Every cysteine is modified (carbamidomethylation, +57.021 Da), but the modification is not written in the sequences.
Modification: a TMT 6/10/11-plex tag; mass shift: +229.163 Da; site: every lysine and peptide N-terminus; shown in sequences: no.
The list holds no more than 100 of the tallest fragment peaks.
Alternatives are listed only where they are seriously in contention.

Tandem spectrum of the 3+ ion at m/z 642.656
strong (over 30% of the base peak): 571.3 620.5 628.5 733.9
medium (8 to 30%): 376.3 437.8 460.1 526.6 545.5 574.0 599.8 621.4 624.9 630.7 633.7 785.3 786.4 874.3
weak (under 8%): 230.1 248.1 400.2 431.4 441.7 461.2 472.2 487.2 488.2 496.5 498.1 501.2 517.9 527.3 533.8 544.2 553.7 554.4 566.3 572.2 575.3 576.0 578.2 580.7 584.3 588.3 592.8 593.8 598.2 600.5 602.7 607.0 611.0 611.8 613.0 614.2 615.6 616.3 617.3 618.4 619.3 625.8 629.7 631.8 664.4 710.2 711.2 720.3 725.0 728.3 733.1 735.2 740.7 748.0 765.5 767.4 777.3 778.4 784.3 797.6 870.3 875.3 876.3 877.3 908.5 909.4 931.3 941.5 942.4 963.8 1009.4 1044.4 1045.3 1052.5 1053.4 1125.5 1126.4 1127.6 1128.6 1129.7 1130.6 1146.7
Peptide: GISGPSGPP(+15.99)GPP(+15.99)GFP(+15.99)GDR
Reliability: favoured
Observed mass: 1924.946 Da
Peak annotations:
b2 400.2
y8++ 437.8
y4 460.1
y4 13C 461.2
b3 487.2
b10++ 526.6
b4 544.2
y11++ 571.3
y12++ 599.8
y15++ 720.3
b6 728.3
b14++ 733.9
b7-H2O 767.4
y7 777.3
y7 13C 778.4
b7 785.3
b7 13C 786.4
y8 874.3
y8 13C 875.3
y9 931.3
y10 1044.4
y10 13C 1045.3
b10 1052.5
b10 13C 1053.4

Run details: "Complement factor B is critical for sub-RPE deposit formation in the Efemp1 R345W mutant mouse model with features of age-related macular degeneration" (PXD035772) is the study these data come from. This sample is of Mus musculus origin. Digestion of the proteins employed trypsin. These are CID spectra acquired on Orbitrap Fusion Lumos. Fragment masses are of low resolution, good to about 0.5 m/z.